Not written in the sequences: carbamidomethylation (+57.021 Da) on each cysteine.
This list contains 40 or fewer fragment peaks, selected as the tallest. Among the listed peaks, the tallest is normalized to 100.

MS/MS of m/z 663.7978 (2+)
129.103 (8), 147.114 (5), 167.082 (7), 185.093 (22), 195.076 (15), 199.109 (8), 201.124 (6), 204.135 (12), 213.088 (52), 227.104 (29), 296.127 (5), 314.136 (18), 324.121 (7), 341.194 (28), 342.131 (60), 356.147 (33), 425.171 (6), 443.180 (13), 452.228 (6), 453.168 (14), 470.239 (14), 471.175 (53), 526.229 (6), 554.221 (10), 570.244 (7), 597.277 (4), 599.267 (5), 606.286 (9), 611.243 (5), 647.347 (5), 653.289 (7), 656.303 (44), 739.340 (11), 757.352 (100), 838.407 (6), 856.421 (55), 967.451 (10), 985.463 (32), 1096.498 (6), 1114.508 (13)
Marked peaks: 147.114 y(1) +K, 204.135 y(2) +G, 341.194 y(3) +H, 470.239 y(4) +E, 656.303 y(6) +GE, 757.352 y(7) +T, 856.421 y(8) +V, 985.463 y(9) +E, 1114.508 y(10) +E, 606.286 y(11)++ +P, 213.088 b(2) +(+27.99)-SP, 342.131 b(3) +E, 471.175 b(4) +E, 570.244 b(5) +V, 129.103 y(1)-H2O, 452.228 y(4)-H2O, 739.340 y(7)-H2O, 838.407 y(8)-H2O, 967.451 y(9)-H2O, 1096.498 y(10)-H2O, 597.277 y(11)-H2O++, 195.076 b(2)-H2O, 324.121 b(3)-H2O, 453.168 b(4)-H2O, 185.093 a(2), 314.136 a(3), 443.180 a(4), 199.109 internal-PE-CO, 201.124 internal-VT, 227.104 internal-PE, 356.147 internal-PEE
Best candidate: (+27.99)-SPEEVTGEEHGK
Chance of being right: 65%
Competing matches: S(+27.99)PEEVTGEEHGK [25%]

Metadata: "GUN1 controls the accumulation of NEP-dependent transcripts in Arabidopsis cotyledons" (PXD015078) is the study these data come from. Organism(s): Arabidopsis thaliana. Peptides were generated by digestion with trypsin. Measurements were performed with Q Exactive as the instrument.